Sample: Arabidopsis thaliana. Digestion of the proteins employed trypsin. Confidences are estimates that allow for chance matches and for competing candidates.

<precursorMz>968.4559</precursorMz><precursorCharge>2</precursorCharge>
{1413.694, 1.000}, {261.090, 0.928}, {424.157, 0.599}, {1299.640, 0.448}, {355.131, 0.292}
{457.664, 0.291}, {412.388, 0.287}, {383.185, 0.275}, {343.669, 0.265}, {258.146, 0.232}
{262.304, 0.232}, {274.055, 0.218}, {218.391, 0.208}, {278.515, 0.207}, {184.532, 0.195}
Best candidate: MEYVNSGELFDYIVEK
Posterior probability: 0.90
Formula: C88H130N18O29S; Intensity explained: 57%; Cleavage: one end was not made by the enzyme; Order not fixed by the main ion series: M1-E2, S6-K16
Fragment assignments:
{1413.694, 1.000} = y(12), {261.090, 0.928} = b(2), {424.157, 0.599} = b(3), {1299.640, 0.448} = y(11), {355.131, 0.292} = none
{457.664, 0.291} = none, {412.388, 0.287} = none, {383.185, 0.275} = none, {343.669, 0.265} = none, {258.146, 0.232} = y(2)-H2O
{262.304, 0.232} = none, {274.055, 0.218} = none, {218.391, 0.208} = none, {278.515, 0.207} = none, {184.532, 0.195} = none